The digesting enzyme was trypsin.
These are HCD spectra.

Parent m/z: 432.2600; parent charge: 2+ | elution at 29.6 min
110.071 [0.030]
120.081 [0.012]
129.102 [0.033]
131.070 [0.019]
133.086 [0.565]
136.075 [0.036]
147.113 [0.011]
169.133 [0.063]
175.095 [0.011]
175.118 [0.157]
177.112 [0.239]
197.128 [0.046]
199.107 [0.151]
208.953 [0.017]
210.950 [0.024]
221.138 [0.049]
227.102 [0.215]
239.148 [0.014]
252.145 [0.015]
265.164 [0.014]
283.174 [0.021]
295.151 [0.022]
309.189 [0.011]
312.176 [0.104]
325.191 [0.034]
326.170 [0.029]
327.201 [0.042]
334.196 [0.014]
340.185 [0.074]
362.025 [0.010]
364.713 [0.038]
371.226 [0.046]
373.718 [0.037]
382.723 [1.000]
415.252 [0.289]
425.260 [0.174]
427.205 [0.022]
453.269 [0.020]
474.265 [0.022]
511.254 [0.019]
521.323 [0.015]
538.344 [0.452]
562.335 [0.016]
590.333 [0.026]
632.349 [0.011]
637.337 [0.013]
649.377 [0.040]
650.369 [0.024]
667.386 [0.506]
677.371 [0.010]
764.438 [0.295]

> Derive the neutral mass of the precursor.
Take the m/z, subtract 1.00728, multiply what remains by 2, and you get 862.505 Da.

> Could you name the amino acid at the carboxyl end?
Arginine (R).

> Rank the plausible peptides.
VPELLHR
Confidence: probable, 90%

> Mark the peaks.
y1+ at 175.118, y2+ at 312.176, y3+ at 425.260, y4+ at 538.344, y5+ at 667.386, y5++ at 334.196, y6+ at 764.438, y6++ at 382.723, b2+ at 197.128, b3+ at 326.170, y2-NH3+ at 295.151, y5-H2O+ at 649.377, y5-H2O++ at 325.191, y6-H2O++ at 373.718, a2+ at 169.133, int. PE-CO at 199.107, int. PE at 227.102, int. PEL at 340.185, int. PELL at 453.269, imm. H at 110.071